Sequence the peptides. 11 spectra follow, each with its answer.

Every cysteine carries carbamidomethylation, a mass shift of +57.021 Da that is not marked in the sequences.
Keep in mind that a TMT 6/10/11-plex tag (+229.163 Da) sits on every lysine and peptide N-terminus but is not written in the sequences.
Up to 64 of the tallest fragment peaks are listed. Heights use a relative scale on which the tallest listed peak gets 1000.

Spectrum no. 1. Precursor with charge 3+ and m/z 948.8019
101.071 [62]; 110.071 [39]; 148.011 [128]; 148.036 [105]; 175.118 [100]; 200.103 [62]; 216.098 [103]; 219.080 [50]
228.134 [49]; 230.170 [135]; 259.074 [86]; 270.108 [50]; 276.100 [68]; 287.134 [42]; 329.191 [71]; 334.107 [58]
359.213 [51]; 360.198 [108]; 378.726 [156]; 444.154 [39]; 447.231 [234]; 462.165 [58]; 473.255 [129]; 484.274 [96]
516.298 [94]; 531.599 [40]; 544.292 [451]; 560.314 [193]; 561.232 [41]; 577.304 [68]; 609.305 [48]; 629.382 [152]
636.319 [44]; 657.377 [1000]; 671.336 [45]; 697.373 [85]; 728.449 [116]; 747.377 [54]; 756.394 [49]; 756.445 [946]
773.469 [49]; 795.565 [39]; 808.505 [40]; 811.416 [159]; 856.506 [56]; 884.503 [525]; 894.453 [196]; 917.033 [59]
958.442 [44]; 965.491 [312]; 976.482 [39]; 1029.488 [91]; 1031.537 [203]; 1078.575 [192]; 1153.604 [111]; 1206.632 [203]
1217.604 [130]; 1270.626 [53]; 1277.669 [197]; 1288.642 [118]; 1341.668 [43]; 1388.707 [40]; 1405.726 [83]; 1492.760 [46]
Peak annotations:
175.12	y1 +R
360.20	y3 +GQ
447.23	y4 +S
560.31	y5 +L
697.37	y6 +H
811.42	y7 +N
1029.49	y9 +AM[+15.9949]
1270.63	y11 +QL
1341.67	y12 +A
671.34	y12^2
359.21	b1 +E
473.26	b2 +N
544.29	b3 +A
657.38	b4 +L
756.45	b5 +V
884.50	b6 +Q
1031.54	b7 +M[+15.9949]
1217.60	b9 +AD
1288.64	b10 +A
894.45	y8-CH4SO
965.49	y9-CH4SO
1078.58	y10-CH4SO
1206.63	y11-CH4SO
1277.67	y12-CH4SO
1405.73	y13-CH4SO
1492.76	y14-CH4SO
1153.60	b9-CH4SO
516.30	a3
629.38	a4
728.45	a5
856.51	a6
200.10	int. QA
216.10	int. SQ
219.08	int. M[+15.9949]A
228.13	int. VQ
276.10	int. QM[+15.9949]
287.13	int. ASQ
334.11	int. M[+15.9949]AD
462.17	int. QM[+15.9949]AD
101.07	Imm-Q
110.07	Imm-H
230.17	intact tag
Candidate sequences:
- ENALVQM[+15.9949]ADASQAQLAM[+15.9949]NHLSGQR - 0.99
Precursor mass error: -0.6 ppm
Backbone bonds with an ion: 18 of 23

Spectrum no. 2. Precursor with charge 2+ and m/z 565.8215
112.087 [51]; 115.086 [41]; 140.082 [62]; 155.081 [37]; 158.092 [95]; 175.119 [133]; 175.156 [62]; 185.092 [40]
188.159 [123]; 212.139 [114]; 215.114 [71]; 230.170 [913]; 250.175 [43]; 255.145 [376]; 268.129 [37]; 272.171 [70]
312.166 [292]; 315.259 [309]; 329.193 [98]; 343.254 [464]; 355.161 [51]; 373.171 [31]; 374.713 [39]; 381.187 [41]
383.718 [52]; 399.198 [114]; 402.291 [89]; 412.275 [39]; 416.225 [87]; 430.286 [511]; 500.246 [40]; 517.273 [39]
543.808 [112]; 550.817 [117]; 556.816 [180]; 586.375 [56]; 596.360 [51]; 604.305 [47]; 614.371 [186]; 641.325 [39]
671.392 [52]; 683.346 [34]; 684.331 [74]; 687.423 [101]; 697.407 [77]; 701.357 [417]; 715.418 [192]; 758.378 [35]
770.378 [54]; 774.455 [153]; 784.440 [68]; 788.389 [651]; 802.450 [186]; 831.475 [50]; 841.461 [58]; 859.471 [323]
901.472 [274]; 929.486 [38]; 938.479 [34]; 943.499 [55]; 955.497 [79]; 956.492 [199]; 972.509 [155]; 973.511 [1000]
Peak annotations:
175.12	y1 +R
272.17	y2 +P
329.19	y3 +G
416.23	y4 +S
517.27	y5 +T
604.31	y6 +S
701.36	y7 +P
788.39	y8 +S
343.25	b1 +L
430.29	b2 +S
614.37	b4 +PS
715.42	b5 +T
802.45	b6 +S
859.47	b7 +G
158.09	y1-NH3
255.15	y2-NH3
312.17	y3-NH3
399.20	y4-NH3
500.25	y5-NH3
683.35	y7-H2O
684.33	y7-NH3
770.38	y8-H2O
412.28	b2-H2O
596.36	b4-H2O
697.41	b5-H2O
784.44	b6-H2O
841.46	b7-H2O
315.26	a1
402.29	a2
586.38	a4
687.42	a5
774.46	a6
831.48	a7
556.82	p-H2O^2
155.08	int. GP
185.09	int. SP
373.17	int. SPST
112.09	Imm-R-NH3
230.17	intact tag
Candidate sequences:
- LSPSTSGPR - 0.99
Precursor mass error: -0.9 ppm
Backbone bonds with an ion: 8 of 8

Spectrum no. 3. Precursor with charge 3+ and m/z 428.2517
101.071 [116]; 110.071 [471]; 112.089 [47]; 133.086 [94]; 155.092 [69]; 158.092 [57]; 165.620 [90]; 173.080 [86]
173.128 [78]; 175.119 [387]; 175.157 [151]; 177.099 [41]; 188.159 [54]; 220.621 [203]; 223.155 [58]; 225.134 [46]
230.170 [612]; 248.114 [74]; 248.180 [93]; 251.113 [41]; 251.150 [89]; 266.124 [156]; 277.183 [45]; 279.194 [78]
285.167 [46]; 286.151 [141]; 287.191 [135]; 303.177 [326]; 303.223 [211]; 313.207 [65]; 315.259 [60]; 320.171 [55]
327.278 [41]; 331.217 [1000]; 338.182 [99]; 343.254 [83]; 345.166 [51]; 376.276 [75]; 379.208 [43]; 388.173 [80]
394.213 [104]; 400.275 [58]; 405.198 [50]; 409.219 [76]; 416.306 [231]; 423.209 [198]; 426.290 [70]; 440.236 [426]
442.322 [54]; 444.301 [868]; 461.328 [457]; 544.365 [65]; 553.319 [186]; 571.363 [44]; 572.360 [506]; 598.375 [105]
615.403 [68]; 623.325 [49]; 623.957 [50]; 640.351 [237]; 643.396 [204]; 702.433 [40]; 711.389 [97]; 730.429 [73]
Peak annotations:
175.12	y1 +R
303.18	y2 +Q
440.24	y3 +H
220.62	y3^2
553.32	y4 +L
640.35	y5 +S
711.39	y6 +A
331.22	b1 +T
444.30	b2 +L
572.36	b3 +Q
643.40	b4 +A
730.43	b5 +S
158.09	y1-NH3
285.17	y2-H2O
286.15	y2-NH3
423.21	y3-NH3
623.33	y5-NH3
426.29	b2-H2O
303.22	a1
416.31	a2
544.37	a3
615.40	a4
702.43	a5
223.16	int. LH-CO
251.15	int. LH
266.12	int. HQ
320.17	int. SLH-H2O
338.18	int. SLH
379.21	int. LHQ
409.22	int. ASLH
101.07	Imm-Q
110.07	Imm-H
230.17	intact tag
Candidate sequences:
- TLQASLHQR - 0.99
Precursor mass error: -1.8 ppm
Backbone bonds with an ion: 8 of 8

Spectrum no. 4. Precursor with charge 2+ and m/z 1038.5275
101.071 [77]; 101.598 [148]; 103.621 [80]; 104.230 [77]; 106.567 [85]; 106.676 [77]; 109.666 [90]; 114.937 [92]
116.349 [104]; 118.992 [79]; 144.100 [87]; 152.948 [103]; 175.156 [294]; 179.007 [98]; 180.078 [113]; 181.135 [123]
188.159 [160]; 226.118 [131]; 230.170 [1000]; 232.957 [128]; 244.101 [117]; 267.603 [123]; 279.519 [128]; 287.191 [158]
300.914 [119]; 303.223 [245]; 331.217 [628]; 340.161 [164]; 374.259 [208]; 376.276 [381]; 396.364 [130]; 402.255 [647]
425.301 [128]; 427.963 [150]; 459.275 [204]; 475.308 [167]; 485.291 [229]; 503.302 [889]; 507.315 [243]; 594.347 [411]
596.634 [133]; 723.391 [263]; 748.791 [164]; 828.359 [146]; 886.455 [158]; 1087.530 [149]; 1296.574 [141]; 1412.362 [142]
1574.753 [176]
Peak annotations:
376.28	y1 +K
507.32	y2 +M
594.35	y3 +S
723.39	y4 +E
886.46	y5 +Y
1087.53	y7 +SN
331.22	b1 +T
402.26	b2 +A
503.30	b3 +T
485.29	b3-H2O
303.22	a1
374.26	a2
475.31	a3
226.12	int. PQ
340.16	int. PQN
101.07	Imm-Q
230.17	intact tag
Candidate sequences:
- TATPQNFSNYESMK - 0.99
Precursor mass error: +0.2 ppm
Backbone bonds with an ion: 9 of 13

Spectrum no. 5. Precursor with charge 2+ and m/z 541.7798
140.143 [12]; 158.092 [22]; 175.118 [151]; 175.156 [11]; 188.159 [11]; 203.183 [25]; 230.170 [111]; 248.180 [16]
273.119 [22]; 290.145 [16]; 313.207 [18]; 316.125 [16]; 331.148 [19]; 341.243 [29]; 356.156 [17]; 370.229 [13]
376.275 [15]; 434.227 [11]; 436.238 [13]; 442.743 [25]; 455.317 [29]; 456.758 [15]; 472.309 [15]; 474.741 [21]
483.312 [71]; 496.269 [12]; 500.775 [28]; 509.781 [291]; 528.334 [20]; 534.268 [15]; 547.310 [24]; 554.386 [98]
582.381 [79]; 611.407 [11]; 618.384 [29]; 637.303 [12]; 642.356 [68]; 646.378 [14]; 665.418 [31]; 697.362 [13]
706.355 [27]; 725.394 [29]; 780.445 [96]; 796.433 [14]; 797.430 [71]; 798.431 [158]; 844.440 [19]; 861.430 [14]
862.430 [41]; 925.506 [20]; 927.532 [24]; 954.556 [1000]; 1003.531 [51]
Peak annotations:
175.12	y1 +R
290.15	y2 +D
706.36	y6
434.23	b2 +M[+15.9949]G
547.31	b3 +L
646.38	b4 +V
158.09	y1-NH3
273.12	y2-NH3
642.36	y6-CH4SO
370.23	b2-CH4SO
483.31	b3-CH4SO
582.38	b4-CH4SO
844.44	b6-CH4SO
618.38	a4
509.78	p-CH4SO^2
230.17	intact tag
Candidate sequences:
- M[+15.9949]GLVM[+15.9949]DR - 0.90
Precursor mass error: -1.1 ppm
Backbone bonds with an ion: 6 of 6

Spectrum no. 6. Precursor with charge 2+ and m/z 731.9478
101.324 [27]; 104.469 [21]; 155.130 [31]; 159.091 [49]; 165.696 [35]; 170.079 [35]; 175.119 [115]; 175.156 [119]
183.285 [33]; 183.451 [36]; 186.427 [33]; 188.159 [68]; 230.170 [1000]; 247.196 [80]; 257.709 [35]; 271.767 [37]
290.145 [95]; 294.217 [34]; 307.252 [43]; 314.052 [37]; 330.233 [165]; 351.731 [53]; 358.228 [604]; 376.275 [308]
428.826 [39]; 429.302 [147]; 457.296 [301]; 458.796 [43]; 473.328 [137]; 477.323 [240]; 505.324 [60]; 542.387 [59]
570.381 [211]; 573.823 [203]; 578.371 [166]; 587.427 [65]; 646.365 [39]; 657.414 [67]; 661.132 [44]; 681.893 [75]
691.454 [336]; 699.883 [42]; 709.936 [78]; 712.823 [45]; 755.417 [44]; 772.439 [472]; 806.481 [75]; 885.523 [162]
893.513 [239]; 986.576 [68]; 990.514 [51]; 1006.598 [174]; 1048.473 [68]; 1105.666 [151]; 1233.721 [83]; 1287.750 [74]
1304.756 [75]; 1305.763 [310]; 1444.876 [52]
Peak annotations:
376.28	y1 +K
477.32	y2 +T
578.37	y3 +T
691.45	y4 +L
806.48	y5 +D
893.51	y6 +S
1006.60	y7 +L
1105.67	y8 +V
358.23	b1 +Q
457.30	b2 +V
570.38	b3 +L
657.41	b4 +S
772.44	b5 +D
885.52	b6 +L
986.58	b7 +T
755.42	b5-NH3
330.23	a1
429.30	a2
542.39	a3
230.17	intact tag
Candidate sequences:
- QVLSDLTTK - 0.99
Precursor mass error: +0.1 ppm
Backbone bonds with an ion: 8 of 8

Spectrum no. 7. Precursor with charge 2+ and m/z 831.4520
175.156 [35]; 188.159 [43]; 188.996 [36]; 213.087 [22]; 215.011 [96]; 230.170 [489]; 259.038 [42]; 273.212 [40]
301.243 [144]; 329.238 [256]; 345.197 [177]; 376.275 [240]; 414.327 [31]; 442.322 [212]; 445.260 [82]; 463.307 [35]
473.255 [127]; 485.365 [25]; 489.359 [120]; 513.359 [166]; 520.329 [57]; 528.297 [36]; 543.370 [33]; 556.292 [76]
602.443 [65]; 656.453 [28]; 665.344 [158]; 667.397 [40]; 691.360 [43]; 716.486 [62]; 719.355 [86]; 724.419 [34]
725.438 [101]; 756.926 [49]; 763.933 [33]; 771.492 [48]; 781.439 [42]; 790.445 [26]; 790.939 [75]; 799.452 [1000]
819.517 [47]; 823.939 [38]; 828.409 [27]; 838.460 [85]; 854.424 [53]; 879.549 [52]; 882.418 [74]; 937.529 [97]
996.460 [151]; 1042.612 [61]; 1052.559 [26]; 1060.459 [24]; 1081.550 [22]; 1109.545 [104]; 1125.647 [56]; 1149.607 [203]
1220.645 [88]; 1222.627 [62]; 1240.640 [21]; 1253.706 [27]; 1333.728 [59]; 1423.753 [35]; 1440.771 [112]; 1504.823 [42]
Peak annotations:
376.28	y1 +K
489.36	y2 +L
602.44	y3 +L
716.49	y4 +N
879.55	y5 +Y
1042.61	y6 +Y
345.20	b1 +D
473.26	b2 +Q
1060.46	b6
1125.65	y7-CH4SO
1253.71	y8-CH4SO
556.29	b3-CH4SO
719.36	b4-CH4SO
882.42	b5-CH4SO
996.46	b6-CH4SO
1109.55	b7-CH4SO
1222.63	b8-CH4SO
445.26	a2
799.45	p-CH4SO^2
230.17	intact tag
Candidate sequences:
- DQM[+15.9949]YYNLLK - 0.99
Precursor mass error: -0.3 ppm
Backbone bonds with an ion: 8 of 8

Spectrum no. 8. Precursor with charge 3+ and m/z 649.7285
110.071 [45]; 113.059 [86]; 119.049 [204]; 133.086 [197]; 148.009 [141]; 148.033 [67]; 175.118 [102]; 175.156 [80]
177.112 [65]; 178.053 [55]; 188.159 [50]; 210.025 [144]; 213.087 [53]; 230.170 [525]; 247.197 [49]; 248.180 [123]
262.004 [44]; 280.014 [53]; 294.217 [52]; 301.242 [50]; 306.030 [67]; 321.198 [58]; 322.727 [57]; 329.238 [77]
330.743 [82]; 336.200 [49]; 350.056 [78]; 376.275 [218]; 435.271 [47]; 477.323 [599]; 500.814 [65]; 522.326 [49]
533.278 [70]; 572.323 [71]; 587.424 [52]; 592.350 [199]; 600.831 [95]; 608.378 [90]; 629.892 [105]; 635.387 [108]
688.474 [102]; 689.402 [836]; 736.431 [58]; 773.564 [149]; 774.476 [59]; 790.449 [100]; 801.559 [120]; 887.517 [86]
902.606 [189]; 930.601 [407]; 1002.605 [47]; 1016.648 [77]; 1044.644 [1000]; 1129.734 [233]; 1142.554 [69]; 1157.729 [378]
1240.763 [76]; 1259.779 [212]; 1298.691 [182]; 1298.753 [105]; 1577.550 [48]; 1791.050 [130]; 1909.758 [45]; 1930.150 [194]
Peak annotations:
376.28	y1 +K
477.32	y2 +T
592.35	y3 +D
689.40	y4 +P
790.45	y5 +T
587.42	b1 +K
294.22	b1^2
688.47	b2 +T
801.56	b3 +L
930.60	b4 +E
1044.64	b5 +N
1157.73	b6 +L
629.89	b7^2 +T
336.20	y4-H2O^2
1240.76	b7-H2O
773.56	a3
902.61	a4
1016.65	a5
1129.73	a6
213.09	int. PD
230.17	intact tag
Candidate sequences:
- KTLENLTPDTK - 0.99
Precursor mass error: -1.0 ppm
Backbone bonds with an ion: 10 of 10

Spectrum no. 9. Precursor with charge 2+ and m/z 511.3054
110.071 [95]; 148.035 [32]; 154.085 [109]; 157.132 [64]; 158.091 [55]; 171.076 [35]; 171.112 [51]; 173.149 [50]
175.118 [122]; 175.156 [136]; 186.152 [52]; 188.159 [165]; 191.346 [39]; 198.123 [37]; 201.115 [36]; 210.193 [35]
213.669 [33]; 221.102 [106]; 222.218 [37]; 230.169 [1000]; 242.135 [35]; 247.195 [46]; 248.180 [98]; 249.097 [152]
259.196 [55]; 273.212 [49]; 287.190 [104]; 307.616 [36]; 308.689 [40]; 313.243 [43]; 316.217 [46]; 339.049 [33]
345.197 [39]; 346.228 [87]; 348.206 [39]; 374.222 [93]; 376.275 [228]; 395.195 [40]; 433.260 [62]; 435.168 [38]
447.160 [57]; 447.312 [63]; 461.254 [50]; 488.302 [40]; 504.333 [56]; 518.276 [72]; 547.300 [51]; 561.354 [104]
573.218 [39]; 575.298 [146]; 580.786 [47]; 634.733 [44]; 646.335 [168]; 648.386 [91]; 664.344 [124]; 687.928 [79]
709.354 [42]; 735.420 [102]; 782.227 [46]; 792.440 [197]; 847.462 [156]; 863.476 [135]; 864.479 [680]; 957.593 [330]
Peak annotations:
376.28	y1 +K
447.31	y2 +A
504.33	y3 +G
561.35	y4 +G
648.39	y5 +S
735.42	y6 +S
287.19	b1 +G
374.22	b2 +S
461.25	b3 +S
518.28	b4 +G
575.30	b5 +G
646.34	b6 +A
259.20	a1
346.23	a2
433.26	a3
547.30	a5
230.17	intact tag
Candidate sequences:
- GSSGGAK - 0.99
Precursor mass error: -0.7 ppm
Backbone bonds with an ion: 6 of 6

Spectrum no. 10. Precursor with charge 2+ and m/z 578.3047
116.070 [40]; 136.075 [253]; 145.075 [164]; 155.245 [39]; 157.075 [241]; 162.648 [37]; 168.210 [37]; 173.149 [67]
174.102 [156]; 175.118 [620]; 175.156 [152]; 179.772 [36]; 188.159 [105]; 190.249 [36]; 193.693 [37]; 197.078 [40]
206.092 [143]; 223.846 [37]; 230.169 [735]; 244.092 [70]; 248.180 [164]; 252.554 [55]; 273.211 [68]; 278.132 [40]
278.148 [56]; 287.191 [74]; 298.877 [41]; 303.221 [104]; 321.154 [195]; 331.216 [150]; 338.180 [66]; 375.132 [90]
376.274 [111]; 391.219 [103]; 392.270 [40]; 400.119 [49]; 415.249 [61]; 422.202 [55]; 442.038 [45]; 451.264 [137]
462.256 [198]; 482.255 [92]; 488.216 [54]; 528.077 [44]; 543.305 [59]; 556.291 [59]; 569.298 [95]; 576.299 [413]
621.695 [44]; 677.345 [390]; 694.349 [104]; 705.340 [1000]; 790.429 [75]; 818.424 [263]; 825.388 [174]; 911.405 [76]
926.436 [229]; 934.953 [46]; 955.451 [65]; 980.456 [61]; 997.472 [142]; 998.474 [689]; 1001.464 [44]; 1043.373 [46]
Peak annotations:
175.12	y1 +R
338.18	y2 +Y
451.26	y3 +I
694.35	y5 +NE
825.39	y6 +M
331.22	b1 +T
462.26	b2 +M
576.30	b3 +N
705.34	b4 +E
818.42	b5 +I
321.15	y2-NH3
303.22	a1
677.35	a4
790.43	a5
569.30	p-H2O^2
244.09	int. NE
375.13	int. MNE
488.22	int. MNEI
136.08	Imm-Y
230.17	intact tag
Candidate sequences:
- TMNEIYR - 0.99
Precursor mass error: -0.7 ppm
Backbone bonds with an ion: 6 of 6

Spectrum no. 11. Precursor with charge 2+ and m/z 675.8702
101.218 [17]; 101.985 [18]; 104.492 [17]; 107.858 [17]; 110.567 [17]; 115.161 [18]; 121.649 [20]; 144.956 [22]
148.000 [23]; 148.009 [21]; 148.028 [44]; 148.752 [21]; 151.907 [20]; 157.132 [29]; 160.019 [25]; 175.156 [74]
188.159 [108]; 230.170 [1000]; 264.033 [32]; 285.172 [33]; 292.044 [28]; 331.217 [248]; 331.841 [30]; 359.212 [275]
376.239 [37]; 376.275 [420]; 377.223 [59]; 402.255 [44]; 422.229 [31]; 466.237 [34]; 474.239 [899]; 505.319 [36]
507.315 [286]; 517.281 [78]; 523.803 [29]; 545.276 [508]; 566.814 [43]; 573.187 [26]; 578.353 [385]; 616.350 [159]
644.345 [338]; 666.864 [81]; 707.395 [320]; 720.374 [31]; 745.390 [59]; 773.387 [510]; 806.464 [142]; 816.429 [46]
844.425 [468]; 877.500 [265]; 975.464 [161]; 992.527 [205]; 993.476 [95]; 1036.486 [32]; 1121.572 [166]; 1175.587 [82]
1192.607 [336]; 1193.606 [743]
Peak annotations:
376.28	y1 +K
507.32	y2 +M
578.35	y3 +A
707.40	y4 +E
806.46	y5 +V
877.50	y6 +A
992.53	y7 +D
359.21	b1 +E
474.24	b2 +D
545.28	b3 +A
644.35	b4 +V
773.39	b5 +E
844.43	b6 +A
975.46	b7 +M
331.22	a1
517.28	a3
616.35	a4
745.39	a5
816.43	a6
666.86	p-H2O^2
230.17	intact tag
Candidate sequences:
- EDAVEAMK - 0.99
Precursor mass error: -0.6 ppm
Backbone bonds with an ion: 7 of 7

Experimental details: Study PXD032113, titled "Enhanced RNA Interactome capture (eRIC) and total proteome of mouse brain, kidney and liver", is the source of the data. The specimen is from Mus musculus. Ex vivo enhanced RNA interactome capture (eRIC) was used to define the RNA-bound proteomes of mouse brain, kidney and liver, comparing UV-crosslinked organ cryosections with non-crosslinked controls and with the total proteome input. Organ cryosections UV-crosslinked (254 nm) or not, lysed, poly(A) RNPs captured on LNA2.T beads and RNase-eluted; SP3 digestion, TMT10plex labelling, high-pH fractionation; nano-LC C18 on Orbitrap Fusion Lumos, positive DDA. Digested with trypsin. Measurements were performed with Orbitrap Fusion Lumos as the instrument.